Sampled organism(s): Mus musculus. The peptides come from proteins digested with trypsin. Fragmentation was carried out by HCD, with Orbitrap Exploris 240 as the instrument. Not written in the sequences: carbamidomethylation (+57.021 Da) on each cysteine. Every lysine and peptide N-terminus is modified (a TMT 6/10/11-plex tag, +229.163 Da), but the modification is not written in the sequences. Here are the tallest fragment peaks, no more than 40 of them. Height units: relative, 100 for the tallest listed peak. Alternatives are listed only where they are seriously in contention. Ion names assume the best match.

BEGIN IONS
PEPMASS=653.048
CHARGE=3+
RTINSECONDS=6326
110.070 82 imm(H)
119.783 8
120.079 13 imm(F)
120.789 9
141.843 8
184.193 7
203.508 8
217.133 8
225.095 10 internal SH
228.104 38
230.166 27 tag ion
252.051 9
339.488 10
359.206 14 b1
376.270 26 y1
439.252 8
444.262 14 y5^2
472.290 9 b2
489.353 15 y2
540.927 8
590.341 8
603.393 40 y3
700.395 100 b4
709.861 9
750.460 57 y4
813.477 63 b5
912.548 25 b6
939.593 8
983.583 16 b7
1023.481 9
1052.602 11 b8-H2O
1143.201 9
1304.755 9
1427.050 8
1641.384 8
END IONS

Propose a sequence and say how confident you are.
ELLDLVASHFNLK - 99%